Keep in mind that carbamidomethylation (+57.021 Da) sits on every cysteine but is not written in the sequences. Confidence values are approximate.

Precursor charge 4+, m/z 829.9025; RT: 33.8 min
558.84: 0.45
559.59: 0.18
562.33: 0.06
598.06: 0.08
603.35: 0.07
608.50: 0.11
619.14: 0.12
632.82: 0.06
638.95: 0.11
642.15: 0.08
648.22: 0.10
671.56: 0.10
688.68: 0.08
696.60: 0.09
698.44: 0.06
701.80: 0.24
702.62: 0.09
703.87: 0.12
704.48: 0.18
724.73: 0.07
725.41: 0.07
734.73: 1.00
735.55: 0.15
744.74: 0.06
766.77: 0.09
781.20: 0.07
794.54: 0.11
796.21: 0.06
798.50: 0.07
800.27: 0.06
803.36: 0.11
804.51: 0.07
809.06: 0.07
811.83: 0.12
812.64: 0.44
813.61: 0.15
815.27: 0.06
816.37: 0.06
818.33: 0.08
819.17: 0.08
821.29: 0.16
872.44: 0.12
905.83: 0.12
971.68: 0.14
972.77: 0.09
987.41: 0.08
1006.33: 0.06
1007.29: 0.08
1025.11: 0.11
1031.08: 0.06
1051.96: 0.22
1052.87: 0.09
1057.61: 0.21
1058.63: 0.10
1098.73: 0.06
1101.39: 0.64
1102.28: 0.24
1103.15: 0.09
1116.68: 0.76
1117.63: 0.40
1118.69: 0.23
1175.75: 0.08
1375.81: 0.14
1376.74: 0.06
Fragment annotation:
558.84  y10++
598.06  b10++
603.35  y5+
608.50  y11++
648.22  b17+++
703.87  b12++
734.73  b19+++
803.36  y7+
804.51  y7+ 13C
905.83  b24+++ or b16-H2O++
971.68  b17++
1057.61  b28+++
1101.39  b19++
1116.68  y10+
1117.63  y10+ 13C
1375.81  y12+
1376.74  y12+ 13C
Likeliest peptide: SHKENKVEEIPDSTM[Oxidation]SICVPSETVDEIVK (0.98)
Modifications: oxidation on M15
Theoretical neutral mass: 3315.5850 Da
Mass error: -1.2 ppm
Cleavages seen: 8 of 28
Organism: Homo sapiens
Measured neutral mass: 3315.581 Da

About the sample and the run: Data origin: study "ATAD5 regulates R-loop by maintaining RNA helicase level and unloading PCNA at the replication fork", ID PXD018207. This one is from Homo sapiens. Experimental condition: strain: HEK293T; material: nuclear extract; treatment: bait Strep-tagII-ATAD5; extract: Strep-Tactin pull-down. For digestion, trypsin was used. MS/MS on Orbitrap Fusion Lumos, fragmentation by CID. Fragment m/z values are accurate only to about 0.5.